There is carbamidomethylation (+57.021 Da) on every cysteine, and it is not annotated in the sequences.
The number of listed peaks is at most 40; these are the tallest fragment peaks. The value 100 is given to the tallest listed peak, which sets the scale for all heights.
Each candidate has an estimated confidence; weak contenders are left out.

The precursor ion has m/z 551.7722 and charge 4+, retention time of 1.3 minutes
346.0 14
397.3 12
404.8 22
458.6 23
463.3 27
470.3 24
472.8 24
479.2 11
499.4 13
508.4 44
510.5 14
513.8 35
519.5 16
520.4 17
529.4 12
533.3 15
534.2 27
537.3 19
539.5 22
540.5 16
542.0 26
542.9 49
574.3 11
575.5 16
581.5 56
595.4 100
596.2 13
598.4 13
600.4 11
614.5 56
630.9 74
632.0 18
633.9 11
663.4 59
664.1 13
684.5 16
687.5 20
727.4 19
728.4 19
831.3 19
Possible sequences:
1) DTFVGPTLIAYSMEHPGAAAR (near certain)
Modified residues: none
Precursor error: -6.1 ppm
Neutral mass: 2203.060 Da
Order not fixed by the main ion series: D1-T2, P6-L8, S12-M13, E14-R21
Ion assignments: y8++ = 404.8, y10++ +SM = 513.8, y11++ +Y = 595.4, y12++ +A = 630.9, y13++ +I = 687.5, y17+++ = 581.5, y18+++ +V = 614.5, y19+++ +F = 663.4, b4 = 463.3, b5 +G = 520.4, b8 +PTL = 831.3, b10++ +IA = 508.4

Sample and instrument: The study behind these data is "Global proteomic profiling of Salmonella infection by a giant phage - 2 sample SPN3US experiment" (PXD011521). Protein digestion was performed with trypsin. Spectra from LTQ Orbitrap Velos. Fragment tolerance: 0.5 m/z.